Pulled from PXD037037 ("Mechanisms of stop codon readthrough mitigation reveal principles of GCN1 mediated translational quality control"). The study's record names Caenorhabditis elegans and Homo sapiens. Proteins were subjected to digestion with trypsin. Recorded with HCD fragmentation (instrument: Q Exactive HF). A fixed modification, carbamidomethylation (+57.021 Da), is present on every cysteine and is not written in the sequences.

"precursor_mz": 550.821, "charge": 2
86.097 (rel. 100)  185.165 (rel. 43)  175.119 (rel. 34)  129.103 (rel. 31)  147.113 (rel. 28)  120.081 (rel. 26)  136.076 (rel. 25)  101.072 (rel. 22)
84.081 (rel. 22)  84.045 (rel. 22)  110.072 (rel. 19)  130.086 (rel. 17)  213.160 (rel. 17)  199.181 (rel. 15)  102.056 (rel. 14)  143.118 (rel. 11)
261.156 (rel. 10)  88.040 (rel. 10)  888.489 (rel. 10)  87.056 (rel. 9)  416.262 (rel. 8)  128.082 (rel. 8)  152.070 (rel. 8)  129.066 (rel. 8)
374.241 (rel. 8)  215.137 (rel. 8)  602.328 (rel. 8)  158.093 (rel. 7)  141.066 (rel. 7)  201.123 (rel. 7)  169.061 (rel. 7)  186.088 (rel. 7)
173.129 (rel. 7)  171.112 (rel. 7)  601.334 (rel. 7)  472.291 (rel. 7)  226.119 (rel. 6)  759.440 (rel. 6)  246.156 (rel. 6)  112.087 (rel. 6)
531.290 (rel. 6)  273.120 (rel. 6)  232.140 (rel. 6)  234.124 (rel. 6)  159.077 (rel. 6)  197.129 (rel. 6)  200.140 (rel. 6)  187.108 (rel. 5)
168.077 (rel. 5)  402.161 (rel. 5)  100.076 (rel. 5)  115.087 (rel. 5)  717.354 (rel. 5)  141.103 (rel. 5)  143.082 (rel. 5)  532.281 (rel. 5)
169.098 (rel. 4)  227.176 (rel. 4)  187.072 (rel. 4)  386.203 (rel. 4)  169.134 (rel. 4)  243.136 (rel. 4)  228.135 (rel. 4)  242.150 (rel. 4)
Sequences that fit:
* VLESNALINK (confidence 99%)
Modified residues: none; Matched intensity: 47%; Bonds covered: 5 of 9; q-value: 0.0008; From protein: CYtochrome P450 family (cyp-37a1, Q9XVA6); Neutral mass: 1099.627 Da
Peaks accounted for: 147.113 (y1), 261.156 (y2), 374.241 (y3), 759.440 (y7), 888.489 (y8), 213.160 (b2), 129.103 (y1-18), 130.086 (y1-17), 185.165 (a2), 273.120 (internal-SNA), 386.203 (internal-SNAL), 402.161 (internal-ESNA), 84.045 (immonium E-18), 84.081 (immonium K-17), 86.097 (immonium L/I), 87.056 (immonium N), 102.056 (immonium E)